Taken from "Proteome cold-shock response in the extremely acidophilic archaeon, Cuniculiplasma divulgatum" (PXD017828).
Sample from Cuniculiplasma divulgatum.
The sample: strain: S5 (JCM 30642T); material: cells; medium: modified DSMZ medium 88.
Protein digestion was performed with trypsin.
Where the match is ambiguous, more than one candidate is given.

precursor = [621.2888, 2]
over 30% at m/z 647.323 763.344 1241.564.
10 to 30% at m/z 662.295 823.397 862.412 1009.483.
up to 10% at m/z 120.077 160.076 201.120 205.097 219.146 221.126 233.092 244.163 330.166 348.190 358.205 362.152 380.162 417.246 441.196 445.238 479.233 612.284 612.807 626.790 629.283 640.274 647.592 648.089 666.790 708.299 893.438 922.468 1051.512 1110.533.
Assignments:
244.163	y2 +PK
358.205	y3 +N
445.238	y4 +S
662.295	y6 +GC(+57.02)
763.344	y7 +T
862.412	y8 +V
1009.483	y9 +F
1110.533	y10 +T
233.092	b2 +MT
380.162	b3 +F
479.233	b4 +V
362.152	b3-H2O
205.097	a2
612.284	prec-H2O^2
1241.564	prec
348.190	internal-TFV
Leading candidate: MTFVTGC(+57.02)SNPK
Confidence: confident
Next best: none found
Molecular formula: C52H84N14O17S2
Calculated monoisotopic mass: 1240.5580 Da
Bonds covered: 8 of 10
From protein: Thermosome subunit alpha (CPM_1359, A0A1N5VEY8)
Organism: Cuniculiplasma divulgatum
Measured neutral mass: 1240.563 Da
Order not shown by the fragments: G6-C7, P10-K11